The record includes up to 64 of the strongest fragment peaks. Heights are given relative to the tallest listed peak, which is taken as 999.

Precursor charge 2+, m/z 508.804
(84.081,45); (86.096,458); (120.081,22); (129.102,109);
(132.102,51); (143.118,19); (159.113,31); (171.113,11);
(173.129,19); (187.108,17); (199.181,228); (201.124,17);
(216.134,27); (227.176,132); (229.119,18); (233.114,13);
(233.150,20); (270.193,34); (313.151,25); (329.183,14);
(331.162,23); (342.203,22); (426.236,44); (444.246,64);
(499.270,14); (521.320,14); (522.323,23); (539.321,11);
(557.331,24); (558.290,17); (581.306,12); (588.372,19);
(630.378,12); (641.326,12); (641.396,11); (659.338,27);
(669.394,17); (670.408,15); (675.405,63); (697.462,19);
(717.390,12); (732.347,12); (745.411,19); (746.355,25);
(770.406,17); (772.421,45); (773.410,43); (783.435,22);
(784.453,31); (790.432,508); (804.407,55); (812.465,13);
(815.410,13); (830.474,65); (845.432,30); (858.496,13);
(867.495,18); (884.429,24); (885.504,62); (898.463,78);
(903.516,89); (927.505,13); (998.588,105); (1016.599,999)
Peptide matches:
- LLDSKINTL (0.99)
Bonds covered: 8 of 8
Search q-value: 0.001
From protein: Neurofibromin (NF1, P21359)
Residues: 2660-2668
Protein's organism: Homo sapiens
Observed mass: 1015.593 Da
Stretches of unproven order: none
Matched peaks: 132.10 -> y1 | 233.15 -> y2 | 588.37 -> y5 | 675.41 -> y6 | 790.43 -> y7 | 903.52 -> y8 | 227.18 -> b2 | 342.20 -> b3 | 557.33 -> b5 | 670.41 -> b6 | 784.45 -> b7 | 885.50 -> b8 | 329.18 -> y3-H2O | 772.42 -> y7-H2O | 773.41 -> y7-NH3 | 539.32 -> b5-H2O | 867.50 -> b8-H2O | 199.18 -> a2 | 1016.60 -> p | 201.12 -> int. LD-CO | 216.13 -> int. SK | 229.12 -> int. LD | 313.15 -> int. DSK-H2O | 331.16 -> int. DSK | 444.25 -> int. LDSK | 84.08 -> Imm-K-NH3 | 86.10 -> Imm-L/I

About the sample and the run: The sample originates from Homo sapiens. Take into account that no protease digestion was applied to these peptides. MS used: Orbitrap Fusion.